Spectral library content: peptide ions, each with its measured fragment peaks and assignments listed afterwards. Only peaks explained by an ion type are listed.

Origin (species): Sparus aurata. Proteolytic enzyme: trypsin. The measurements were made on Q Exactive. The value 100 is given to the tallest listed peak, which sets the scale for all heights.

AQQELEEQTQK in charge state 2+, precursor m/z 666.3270
{101.07, 46} <imm Q>;
{102.06, 8} <imm E>;
{129.10, 27} <y1-H2O+>;
{130.09, 13} <y1-NH3+>;
{147.11, 27} <y1+>;
{172.11, 12} <a2+>;
{183.08, 66} <b2-NH3+>;
{200.10, 100} <b2+>;
{212.10, 15} <int. QT-H2O>;
{215.14, 6} <int. EL-CO>;
{230.11, 19} <int. QT>;
{240.10, 21} <int. QE-H2O>;
{243.13, 12} <int. EL>;
{257.16, 10} <y2-H2O+>;
{258.11, 25} <int. QE>;
{258.15, 17} <y2-NH3+>;
{275.17, 15} <y2+>;
{311.14, 14} <b3-NH3+>;
{328.16, 22} <b3+>;
{371.19, 12} <int. QEL>;
{376.22, 37} <y3+>;
{457.21, 11} <b4+>;
{486.27, 7} <y4-H2O+>;
{487.25, 12} <y4-NH3+>;
{504.28, 27} <y4+>;
{557.77, 44} <y9-H2O++>;
{615.31, 14} <y5-H2O+>;
{621.80, 11} <y10-H2O++>;
{633.32, 49} <y5+>;
{744.35, 15} <y6-H2O+>;
{762.36, 45} <y6+>;
{875.45, 60} <y7+>;
{986.48, 12} <y8-H2O+>;
{1004.49, 45} <y8+>;
{1114.53, 10} <y9-H2O+>;
{1115.53, 26} <y9-NH3+>;
{1132.55, 26} <y9+>
Estimated probability: 0.99